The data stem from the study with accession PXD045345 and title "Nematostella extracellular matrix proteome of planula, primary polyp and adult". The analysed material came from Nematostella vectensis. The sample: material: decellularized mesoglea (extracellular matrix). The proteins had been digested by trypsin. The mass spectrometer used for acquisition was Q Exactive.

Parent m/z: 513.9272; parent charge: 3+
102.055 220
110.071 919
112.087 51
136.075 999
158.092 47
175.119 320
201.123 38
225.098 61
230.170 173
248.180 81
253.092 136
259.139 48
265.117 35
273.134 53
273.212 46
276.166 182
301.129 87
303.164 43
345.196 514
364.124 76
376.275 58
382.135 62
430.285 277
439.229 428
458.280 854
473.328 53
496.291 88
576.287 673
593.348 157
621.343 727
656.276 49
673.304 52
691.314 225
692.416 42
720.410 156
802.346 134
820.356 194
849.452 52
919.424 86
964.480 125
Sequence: (tmt)-DIYVEDHYTR (prob. 99%)
Modifications: a TMT 6/10/11-plex tag on the N-terminus; Molecular formula: C66[13C]4H103N16[15N]O22; Matched intensity: 95%; Bonds covered: 9 of 9; Species: Nematostella vectensis; Measured neutral mass: 1538.760 Da
Peak identities:
  102.055 immonium E
  110.071 immonium H
  112.087 immonium R-NH3
  136.075 immonium Y
  158.092 y1-NH3
  175.119 y1
  225.098 int. DH-CO
  230.170 tag ion
  253.092 int. DH
  259.139 y2-NH3
  265.117 int. YT
  273.134 int. HY-CO
  276.166 y2
  301.129 int. HY
  345.196 b1
  364.124 int. EDH-H2O
  382.135 int. EDH
  430.285 a2
  439.229 y3
  458.280 b2
  576.287 y4
  593.348 a3
  621.343 b3
  673.304 y5-H2O
  691.314 y5
  692.416 a4
  720.410 b4
  802.346 y6-H2O
  820.356 y6
  849.452 b5
  919.424 y7
  964.480 b6